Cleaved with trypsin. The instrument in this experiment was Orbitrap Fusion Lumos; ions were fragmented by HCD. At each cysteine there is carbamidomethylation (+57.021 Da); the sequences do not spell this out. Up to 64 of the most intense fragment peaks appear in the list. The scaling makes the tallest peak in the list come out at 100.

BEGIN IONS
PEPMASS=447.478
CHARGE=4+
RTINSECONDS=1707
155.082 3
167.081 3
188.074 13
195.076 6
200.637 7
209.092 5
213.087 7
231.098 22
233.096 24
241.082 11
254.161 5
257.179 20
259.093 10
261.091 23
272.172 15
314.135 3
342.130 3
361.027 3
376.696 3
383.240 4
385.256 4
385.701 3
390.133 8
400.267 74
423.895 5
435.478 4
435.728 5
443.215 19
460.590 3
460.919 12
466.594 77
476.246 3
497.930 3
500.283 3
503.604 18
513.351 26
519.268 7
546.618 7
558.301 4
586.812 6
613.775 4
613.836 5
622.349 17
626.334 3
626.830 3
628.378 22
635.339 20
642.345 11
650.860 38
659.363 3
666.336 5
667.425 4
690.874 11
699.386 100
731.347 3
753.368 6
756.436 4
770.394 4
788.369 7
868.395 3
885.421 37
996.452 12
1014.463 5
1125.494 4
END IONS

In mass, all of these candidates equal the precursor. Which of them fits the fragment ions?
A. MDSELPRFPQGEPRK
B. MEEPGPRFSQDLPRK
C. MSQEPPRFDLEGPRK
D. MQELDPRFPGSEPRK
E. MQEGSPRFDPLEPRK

B

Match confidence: very strong, 99%
Peak assignments:
m/z 699.386: y12²⁺
m/z 466.594: y12³⁺
m/z 400.267: y3
m/z 650.860: y11²⁺
m/z 513.351: y4
m/z 233.096: a2
m/z 261.091: b2
m/z 628.378: y5
m/z 231.098: internal EE-CO
m/z 257.179: y4²⁺
m/z 622.349: y10²⁺
m/z 642.345: y11-NH3²⁺
m/z 690.874: y12-NH3²⁺
m/z 241.082: internal EE-H2O
m/z 259.093: internal EE
m/z 390.133: b3
m/z 519.268: internal RFSQ
m/z 200.637: y3²⁺
m/z 254.161: internal PR
m/z 613.836: y10-NH3²⁺
m/z 383.240: y3-NH3
m/z 756.436: y6
m/z 731.347: internal PRFSQD
m/z 155.082: internal PG